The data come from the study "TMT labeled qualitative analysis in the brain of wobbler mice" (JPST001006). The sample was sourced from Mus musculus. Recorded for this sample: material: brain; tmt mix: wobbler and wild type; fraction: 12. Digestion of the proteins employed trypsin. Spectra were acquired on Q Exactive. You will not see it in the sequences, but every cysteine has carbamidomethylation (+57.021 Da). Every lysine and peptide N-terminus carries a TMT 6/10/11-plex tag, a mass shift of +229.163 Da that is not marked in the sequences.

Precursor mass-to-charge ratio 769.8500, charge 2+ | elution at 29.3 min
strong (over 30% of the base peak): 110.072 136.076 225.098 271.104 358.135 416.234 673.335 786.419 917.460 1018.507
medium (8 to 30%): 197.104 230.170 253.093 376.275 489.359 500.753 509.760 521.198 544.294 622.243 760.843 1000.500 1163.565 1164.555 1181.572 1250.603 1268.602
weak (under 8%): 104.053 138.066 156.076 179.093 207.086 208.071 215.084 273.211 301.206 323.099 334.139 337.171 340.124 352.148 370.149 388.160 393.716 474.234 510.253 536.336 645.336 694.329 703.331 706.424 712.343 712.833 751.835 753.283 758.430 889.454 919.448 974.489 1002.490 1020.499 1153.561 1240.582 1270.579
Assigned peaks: 271.104 [y2 +HD], 358.135 [y3 +S], 521.198 [y4 +Y], 622.243 [y5 +T], 753.283 [y6 +M], 301.206 [b1 +A], 416.234 [b2 +D], 544.294 [b3 +Q], 673.335 [b4 +E], 786.419 [b5 +L], 917.460 [b6 +M], 1018.507 [b7 +T], 1181.572 [b8 +Y], 1268.602 [b9 +S], 703.331 [b10++ +H], 253.093 [y2-H2O], 340.124 [y3-H2O], 1000.500 [b7-H2O], 1163.565 [b8-H2O], 1250.603 [b9-H2O], 694.329 [b10-H2O++], 273.211 [a1], 645.336 [a4], 760.843 [parent-H2O++], 197.104 [internal SH-CO], 207.086 [internal SH-H2O], 225.098 [internal SH], 334.139 [internal TYS-H2O], 352.148 [internal TYS], 370.149 [internal YSH-H2O], 388.160 [internal YSH], 104.053 [Imm-M], 110.072 [Imm-H], 136.076 [Imm-Y], 230.170 [tag ion]
Matches:
#1 ADQELMTYSHD	99%
Elemental formula: C62[13C]4H100N15[15N]O24S
Calculated monoisotopic mass: 1537.6922 Da
Species: Mus musculus
Neutral mass: 1537.685 Da
Specificity: one end was not made by the enzyme
Residues whose order the peaks leave open: none